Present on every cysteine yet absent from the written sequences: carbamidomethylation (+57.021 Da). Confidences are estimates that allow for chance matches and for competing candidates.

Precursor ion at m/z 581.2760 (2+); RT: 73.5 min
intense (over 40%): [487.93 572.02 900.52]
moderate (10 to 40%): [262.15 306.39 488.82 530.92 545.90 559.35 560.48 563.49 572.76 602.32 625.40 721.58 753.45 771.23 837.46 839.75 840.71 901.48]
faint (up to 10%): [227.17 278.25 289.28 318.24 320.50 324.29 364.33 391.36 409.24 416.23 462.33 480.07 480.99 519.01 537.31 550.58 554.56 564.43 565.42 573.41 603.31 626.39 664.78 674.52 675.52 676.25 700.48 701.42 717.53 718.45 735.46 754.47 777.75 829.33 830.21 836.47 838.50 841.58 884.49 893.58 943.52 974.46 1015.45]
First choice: TCFQYAIMK
Match confidence: very high
Calculated monoisotopic mass: 1160.5358 Da
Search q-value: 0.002
Peptide ends: one end was not made by the enzyme
Matched peaks:
262.15: b2
278.25: y2
391.36: y3
409.24: b3
462.33: y4
530.92: y8²⁺
537.31: b4
572.02: precursor-H2O²⁺
625.40: y5
626.39: y5 iso1
735.46: y6-H2O
753.45: y6
754.47: y6 iso1
771.23: b6
884.49: b7
900.52: y7
901.48: y7 iso1
1015.45: b8

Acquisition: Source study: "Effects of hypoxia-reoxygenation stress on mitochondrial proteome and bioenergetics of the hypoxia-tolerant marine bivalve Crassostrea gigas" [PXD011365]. The sample comes from Magallana gigas. The sample: material: gill mitochondria; extract: phosphoprotein-enriched mitochondrial proteins. Proteolysis was carried out with trypsin. Dissociation method: CID. MS2 resolution: low (0.5 m/z tolerance).